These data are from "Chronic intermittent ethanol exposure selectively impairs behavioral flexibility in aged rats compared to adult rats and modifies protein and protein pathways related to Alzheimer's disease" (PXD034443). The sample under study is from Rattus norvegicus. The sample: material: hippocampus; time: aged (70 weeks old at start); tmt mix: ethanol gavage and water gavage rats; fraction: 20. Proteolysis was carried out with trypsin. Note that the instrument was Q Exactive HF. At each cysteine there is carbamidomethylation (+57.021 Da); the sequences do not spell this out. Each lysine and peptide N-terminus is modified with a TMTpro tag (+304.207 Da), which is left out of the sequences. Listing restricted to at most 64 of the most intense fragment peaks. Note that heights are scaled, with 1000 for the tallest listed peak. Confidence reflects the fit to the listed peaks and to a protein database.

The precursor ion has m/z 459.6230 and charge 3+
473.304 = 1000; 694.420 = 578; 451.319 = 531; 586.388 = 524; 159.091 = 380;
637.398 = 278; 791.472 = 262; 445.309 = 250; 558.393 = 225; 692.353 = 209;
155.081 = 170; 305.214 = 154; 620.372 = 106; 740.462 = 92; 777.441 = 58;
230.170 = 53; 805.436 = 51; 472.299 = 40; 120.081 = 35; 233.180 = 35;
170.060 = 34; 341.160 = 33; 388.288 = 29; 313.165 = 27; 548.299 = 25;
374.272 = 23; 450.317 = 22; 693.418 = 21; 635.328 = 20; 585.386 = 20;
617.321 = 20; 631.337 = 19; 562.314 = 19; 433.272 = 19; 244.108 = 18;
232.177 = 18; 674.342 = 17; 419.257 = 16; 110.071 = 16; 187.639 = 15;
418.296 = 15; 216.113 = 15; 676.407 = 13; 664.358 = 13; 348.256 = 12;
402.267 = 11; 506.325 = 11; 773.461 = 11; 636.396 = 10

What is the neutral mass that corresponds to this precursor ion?
1375.847 Da, where the mass equals 3 times (m/z − 1.00728).

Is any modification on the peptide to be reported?
No modifications to list.

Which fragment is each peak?
451.319 [y1+ +K]; 637.398 [y2+ +W]; 694.420 [y3+ +G]; 791.472 [y4+ +P]; 402.267 [b1+ +P]; 473.304 [b2+ +A]; 586.388 [b3+ +L]; 740.462 [b5+ +PG]; 620.372 [y2-NH3+]; 676.407 [y3-H2O+]; 773.461 [y4-H2O+]; 374.272 [a1+]; 445.309 [a2+]; 558.393 [a3+]; 155.081 [int. PG]; 216.113 [int. GW-CO]; 244.108 [int. GW]; 341.160 [int. PGW]; 159.091 [immonium W]; 305.214 [whole tag]

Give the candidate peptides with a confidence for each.
PALPGWK (prob. 0.99)

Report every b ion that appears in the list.
b1, b2, b3 and b5.

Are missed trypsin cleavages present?
It has none.

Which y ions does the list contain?
y1, y2, y3 and y4.